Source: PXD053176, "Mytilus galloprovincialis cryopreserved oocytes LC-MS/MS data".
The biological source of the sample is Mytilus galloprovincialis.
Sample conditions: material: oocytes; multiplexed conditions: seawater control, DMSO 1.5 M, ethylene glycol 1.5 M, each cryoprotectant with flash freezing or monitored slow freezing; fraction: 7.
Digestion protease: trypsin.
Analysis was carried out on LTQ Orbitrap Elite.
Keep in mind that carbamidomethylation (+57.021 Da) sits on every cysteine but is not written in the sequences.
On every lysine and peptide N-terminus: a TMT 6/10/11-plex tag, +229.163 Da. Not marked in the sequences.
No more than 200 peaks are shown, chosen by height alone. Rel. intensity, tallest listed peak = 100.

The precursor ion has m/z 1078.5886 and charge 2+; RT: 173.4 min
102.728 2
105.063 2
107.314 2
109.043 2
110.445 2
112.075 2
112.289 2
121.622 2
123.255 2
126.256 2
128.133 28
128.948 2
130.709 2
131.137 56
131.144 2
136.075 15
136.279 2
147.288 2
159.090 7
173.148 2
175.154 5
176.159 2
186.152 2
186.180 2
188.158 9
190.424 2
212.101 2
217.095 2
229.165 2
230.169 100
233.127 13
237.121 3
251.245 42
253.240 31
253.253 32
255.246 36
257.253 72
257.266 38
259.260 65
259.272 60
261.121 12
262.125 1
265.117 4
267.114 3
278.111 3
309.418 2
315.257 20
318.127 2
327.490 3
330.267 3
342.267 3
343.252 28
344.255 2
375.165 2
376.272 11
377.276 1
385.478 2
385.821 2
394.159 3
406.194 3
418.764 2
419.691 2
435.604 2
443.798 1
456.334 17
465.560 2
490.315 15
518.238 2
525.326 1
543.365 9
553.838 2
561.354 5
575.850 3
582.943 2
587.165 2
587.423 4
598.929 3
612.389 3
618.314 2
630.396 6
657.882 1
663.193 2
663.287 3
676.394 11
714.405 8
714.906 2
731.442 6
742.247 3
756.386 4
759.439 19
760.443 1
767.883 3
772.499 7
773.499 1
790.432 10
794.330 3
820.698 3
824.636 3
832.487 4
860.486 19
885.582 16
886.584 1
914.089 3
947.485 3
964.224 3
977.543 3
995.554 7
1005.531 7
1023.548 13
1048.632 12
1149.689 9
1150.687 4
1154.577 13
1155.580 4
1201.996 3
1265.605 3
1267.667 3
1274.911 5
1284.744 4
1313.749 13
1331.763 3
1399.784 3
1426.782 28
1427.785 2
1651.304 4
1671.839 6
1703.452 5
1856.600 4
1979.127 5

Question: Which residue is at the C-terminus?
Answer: Lysine (K).

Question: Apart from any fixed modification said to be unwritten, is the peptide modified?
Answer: No modification to report.

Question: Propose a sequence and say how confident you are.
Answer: LLSSETYMLVNWNK
P(correct): 99%

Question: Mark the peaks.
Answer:
| m/z | ion |
|---|---|
| 128.13 | reporter ion |
| 131.14 | reporter ion |
| 131.14 | reporter ion |
| 136.08 | Y immonium |
| 159.09 | W immonium |
| 230.17 | cleaved tag |
| 315.26 | a(1) |
| 318.13 | int. SET |
| 343.25 | b(1) |
| 344.26 | b(1) isotope |
| 376.27 | y(1) |
| 377.28 | y(1) isotope |
| 394.16 | int. ETY |
| 456.33 | b(2) |
| 490.32 | y(2) |
| 543.37 | b(3) |
| 612.39 | b(4)-H2O |
| 630.40 | b(4) |
| 676.39 | y(3) |
| 731.44 | a(5) |
| 759.44 | b(5) |
| 760.44 | b(5) isotope |
| 790.43 | y(4) |
| 832.49 | a(6) |
| 860.49 | b(6) |
| 995.55 | a(7) |
| 1005.53 | b(7)-H2O |
| 1023.55 | b(7) |
| 1154.58 | b(8) |
| 1155.58 | b(8) isotope |
| 1267.67 | b(9) |